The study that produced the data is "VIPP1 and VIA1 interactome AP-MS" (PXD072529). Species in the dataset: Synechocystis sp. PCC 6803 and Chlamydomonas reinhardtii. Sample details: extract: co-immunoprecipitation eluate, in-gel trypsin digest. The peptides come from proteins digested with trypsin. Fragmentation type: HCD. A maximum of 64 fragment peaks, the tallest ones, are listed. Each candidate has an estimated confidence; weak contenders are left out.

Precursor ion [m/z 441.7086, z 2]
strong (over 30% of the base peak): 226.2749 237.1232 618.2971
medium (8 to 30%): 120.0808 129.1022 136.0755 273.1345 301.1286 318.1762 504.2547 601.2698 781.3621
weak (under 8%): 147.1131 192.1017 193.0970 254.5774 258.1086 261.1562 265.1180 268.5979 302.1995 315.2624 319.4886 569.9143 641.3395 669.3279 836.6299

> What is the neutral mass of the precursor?
881.403 Da; that is (m/z − 1.00728) times 2.

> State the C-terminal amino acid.
That is lysine (K).

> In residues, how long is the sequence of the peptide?
Its length is 7 residues.

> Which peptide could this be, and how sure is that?
TYNWGNK
Confidence in the match: 0.99

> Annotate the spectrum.
147.1131 y1
261.1562 y2
318.1762 y3
504.2547 y4
618.2971 y5
781.3621 y6
265.1180 b2
129.1022 y1-H2O
601.2698 y5-NH3
237.1232 a2
273.1345 NW-CO internal
301.1286 NW internal
136.0755 imm. Y

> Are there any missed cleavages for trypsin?
Zero.

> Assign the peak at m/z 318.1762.
Peak m/z 318.1762 -> y3: the last 3 residues (GNK), charge 1+.